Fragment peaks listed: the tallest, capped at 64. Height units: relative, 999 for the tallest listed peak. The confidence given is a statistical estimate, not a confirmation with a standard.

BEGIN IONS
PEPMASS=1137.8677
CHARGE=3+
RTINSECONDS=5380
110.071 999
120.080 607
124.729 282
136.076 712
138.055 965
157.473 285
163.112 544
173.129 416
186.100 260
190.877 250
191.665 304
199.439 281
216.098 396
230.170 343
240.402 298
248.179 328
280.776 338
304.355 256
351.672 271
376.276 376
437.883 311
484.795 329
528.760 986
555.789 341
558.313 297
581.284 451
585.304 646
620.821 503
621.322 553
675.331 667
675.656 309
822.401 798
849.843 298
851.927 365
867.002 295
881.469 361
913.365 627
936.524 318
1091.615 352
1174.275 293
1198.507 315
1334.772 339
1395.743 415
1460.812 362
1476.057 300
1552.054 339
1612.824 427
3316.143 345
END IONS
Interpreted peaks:
mz,ion
581.284,y_4+
913.365,y_7+
1198.507,y_10+
675.331,b_4+
822.401,b_5+
528.760,b_7++
585.304,b_8++
620.821,b_9++
110.071,imm. H
120.080,imm. F
230.170,cleaved tag
621.322,b_9++ M+1
Top hit: (+229.16)-GMEQFPHLAFWQDLGNLVADGC(+57.02)DFVC(+57.02)R
Confidence in the match: 90%
Modifications: a TMT 6/10/11-plex tag on the N-terminus, carbamidomethylation on C22 and carbamidomethylation on C26
Mass error: -0.7 ppm
Matched intensity: 37%
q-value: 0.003
Order taken from the database: G1-Q4, P6-H7, F10-L17, V18-D20, G21-D23, F24-R27

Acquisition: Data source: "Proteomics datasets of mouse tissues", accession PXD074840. Species sampled: Mus musculus. Sample conditions: strain: C57BL/6N; sex: male and female mixed in TMT set. Proteins were proteolysed with trypsin. MS/MS on Orbitrap Exploris 240, fragmentation by HCD.